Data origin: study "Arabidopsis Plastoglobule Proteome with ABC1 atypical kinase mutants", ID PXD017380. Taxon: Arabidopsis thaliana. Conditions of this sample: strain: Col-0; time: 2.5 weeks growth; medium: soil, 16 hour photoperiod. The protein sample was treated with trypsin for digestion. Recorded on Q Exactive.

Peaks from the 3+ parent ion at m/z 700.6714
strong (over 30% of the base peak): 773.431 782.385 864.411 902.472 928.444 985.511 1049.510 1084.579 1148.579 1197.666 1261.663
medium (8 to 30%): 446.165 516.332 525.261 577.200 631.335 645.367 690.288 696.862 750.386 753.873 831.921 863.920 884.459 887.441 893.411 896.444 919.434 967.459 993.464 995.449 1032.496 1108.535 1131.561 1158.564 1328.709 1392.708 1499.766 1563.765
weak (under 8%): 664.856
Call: LMEYGNMLVM(ox)EQENVKR
Match confidence: 99%
Alternatives: -
PTMs: oxidation on M10
Monoisotopic mass: 2098.9850 Da
Share of listed intensity explained: 83%
Bond coverage: 12 of 16
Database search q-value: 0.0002
Observed mass: 2098.992 Da
Order taken from the database: L1-M2, N14-R17
Interpreted peaks:
516.332,y_4
645.367,y_5
773.431,y_6
902.472,y_7
1049.510,y_8
525.261,y_8^2
1148.579,y_9
1261.663,y_10
631.335,y_10^2
1392.708,y_11
696.862,y_11^2
753.873,y_12^2
1563.765,y_13
782.385,y_13^2
863.920,y_14^2
928.444,y_15^2
884.459,y_7-H2O
985.511,y_8-CH4SO
1032.496,y_8-NH3
1084.579,y_9-CH4SO
1131.561,y_9-NH3
1197.666,y_10-CH4SO
1328.709,y_11-CH4SO
664.856,y_11-CH4SO^2
1499.766,y_13-CH4SO
750.386,y_13-CH4SO^2
831.921,y_14-CH4SO^2
896.444,y_15-CH4SO^2
919.434,y_15-H2O^2
690.288,b_6-H2O